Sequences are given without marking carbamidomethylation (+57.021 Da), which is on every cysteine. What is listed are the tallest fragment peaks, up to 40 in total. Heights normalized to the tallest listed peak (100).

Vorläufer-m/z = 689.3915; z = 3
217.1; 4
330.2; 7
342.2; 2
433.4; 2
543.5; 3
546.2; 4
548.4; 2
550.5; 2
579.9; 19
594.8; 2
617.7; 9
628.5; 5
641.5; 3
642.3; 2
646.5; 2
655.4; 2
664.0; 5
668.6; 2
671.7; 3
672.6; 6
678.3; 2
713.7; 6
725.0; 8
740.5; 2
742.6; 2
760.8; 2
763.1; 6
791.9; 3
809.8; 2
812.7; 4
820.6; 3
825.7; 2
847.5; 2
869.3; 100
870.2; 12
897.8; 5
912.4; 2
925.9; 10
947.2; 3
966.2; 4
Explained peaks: 543.5 -> y5, 672.6 -> y6, 628.5 -> y11²⁺, 664.0 -> y12²⁺, 713.7 -> y13²⁺, 820.6 -> y15²⁺, 869.3 -> y16²⁺, 579.9 -> y16³⁺, 925.9 -> y17²⁺, 617.7 -> y17³⁺, 217.1 -> b2, 330.2 -> b3, 641.5 -> b6
Candidates:
1. TDIPDVVAEVQKVEAILAR, probability 90%
Chemical formula: C91H156N24O30
Error: +5.2 ppm
Share of listed intensity explained: 69%
Bond coverage: 8 of 18
Observed mass: 2065.153 Da
Stretches of unproven order: T1-D2, D5-V6, E9-V13, A15-R19

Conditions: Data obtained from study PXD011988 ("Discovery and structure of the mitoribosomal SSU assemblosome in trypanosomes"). Sample organism: Trypanosoma brucei brucei TREU927. Sample conditions: strain: TREU927; material: affinity-purified mitoribosomal small subunit assembly intermediate. Protease used: trypsin. These spectra were measured on LTQ Orbitrap Elite. Fragment tolerance: 0.5 m/z.